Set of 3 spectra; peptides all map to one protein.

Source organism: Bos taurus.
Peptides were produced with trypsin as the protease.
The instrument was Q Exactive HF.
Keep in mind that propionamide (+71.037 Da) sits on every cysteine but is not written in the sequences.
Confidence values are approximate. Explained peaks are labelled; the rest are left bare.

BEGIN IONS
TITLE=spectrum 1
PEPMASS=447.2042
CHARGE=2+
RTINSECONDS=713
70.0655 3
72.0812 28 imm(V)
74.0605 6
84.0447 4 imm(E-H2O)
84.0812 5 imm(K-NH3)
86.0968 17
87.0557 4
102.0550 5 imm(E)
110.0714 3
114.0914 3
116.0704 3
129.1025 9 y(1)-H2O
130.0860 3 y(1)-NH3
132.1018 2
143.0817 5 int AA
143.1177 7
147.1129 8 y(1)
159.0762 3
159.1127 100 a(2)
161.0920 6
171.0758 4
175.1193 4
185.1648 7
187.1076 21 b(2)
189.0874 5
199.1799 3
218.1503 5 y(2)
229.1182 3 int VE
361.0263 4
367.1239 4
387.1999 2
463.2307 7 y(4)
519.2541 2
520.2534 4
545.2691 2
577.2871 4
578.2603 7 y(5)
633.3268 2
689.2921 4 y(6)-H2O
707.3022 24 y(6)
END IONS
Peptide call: SVEDCAAK
Estimated probability: 99%

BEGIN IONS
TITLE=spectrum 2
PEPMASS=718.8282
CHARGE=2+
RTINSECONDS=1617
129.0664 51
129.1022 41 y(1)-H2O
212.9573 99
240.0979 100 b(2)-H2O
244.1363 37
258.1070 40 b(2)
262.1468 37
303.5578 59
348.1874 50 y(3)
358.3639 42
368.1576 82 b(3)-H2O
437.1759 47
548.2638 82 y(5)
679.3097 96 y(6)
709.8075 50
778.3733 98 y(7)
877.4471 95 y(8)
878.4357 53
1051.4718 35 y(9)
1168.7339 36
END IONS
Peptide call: EQQCVVMAENSK
Estimated probability: 99%

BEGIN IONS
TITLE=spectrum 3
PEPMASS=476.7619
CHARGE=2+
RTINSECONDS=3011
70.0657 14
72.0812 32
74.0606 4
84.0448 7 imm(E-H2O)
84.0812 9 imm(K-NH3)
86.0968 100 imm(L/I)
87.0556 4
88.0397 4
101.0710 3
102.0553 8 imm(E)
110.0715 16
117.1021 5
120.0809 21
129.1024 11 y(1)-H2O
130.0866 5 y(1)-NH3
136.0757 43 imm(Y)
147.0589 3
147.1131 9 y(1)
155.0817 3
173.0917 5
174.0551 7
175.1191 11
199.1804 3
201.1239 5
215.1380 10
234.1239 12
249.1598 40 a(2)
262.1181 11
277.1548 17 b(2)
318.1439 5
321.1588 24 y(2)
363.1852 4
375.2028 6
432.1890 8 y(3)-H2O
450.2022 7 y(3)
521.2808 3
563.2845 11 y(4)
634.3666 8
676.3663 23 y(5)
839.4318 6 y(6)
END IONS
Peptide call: IYLLECK
Estimated probability: 99%

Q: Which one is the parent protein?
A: Plasminogen (PLG, P06868).

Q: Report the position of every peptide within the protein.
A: SVEDCAAK (52-59), EQQCVVMAENSK (77-88), IYLLECK (105-111).

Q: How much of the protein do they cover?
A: Coverage = 27/812 residues = 3%.